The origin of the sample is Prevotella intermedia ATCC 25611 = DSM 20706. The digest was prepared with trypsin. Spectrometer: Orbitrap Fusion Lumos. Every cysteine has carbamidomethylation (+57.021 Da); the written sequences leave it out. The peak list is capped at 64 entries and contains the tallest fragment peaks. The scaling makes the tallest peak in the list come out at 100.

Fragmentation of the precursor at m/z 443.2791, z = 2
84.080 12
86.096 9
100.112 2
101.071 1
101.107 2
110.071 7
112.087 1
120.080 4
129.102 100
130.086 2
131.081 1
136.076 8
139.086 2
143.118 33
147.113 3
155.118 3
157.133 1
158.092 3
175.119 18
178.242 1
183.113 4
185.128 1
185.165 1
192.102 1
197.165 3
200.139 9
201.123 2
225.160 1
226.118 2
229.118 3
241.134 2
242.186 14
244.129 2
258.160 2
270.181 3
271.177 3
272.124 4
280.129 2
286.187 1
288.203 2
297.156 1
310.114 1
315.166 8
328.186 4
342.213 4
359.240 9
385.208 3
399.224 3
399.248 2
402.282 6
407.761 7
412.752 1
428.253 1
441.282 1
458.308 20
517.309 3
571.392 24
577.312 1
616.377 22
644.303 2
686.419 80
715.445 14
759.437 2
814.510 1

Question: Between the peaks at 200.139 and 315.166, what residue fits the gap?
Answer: The interval measures 115.027 and matches aspartate (D), residue mass 115.027.

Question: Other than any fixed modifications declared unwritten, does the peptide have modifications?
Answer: No, none to report.

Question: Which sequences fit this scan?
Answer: AKDIVAIR [99%]

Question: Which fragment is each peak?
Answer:
| m/z | ion |
|---|---|
| 686.419 | y6 |
| 571.392 | y5 |
| 458.308 | y4 |
| 175.119 | y1 |
| 84.080 | immonium K-NH3 |
| 200.139 | b2 |
| 86.096 | immonium L/I |
| 359.240 | y3 |
| 315.166 | b3 |
| 407.761 | y7++ |
| 183.113 | b2-NH3 |
| 328.186 | internal DIV |
| 342.213 | y3-NH3 |
| 399.224 | internal DIVA |
| 158.092 | y1-NH3 |
| 271.177 | y2-NH3 |
| 229.118 | internal DI |
| 201.123 | internal DI-CO |
| 288.203 | y2 |
| 244.129 | internal KD |
| 399.248 | y7-NH3++ |
| 101.107 | immonium K |
| 157.133 | internal AI-CO |
| 112.087 | immonium R-NH3 |
| 297.156 | b3-H2O |
| 814.510 | y7 |
| 185.128 | internal AI |
| 441.282 | y4-NH3 |
| 428.253 | b4 |

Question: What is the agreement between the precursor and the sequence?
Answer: Error -0.8 ppm vs. calculated m/z 443.2795.

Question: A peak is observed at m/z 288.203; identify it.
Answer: The ion y2 accounts for m/z 288.203: the last 2 residues (IR), charge 1+.

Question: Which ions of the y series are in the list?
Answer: y1, y2, y3, y4, y5, y6 and y7.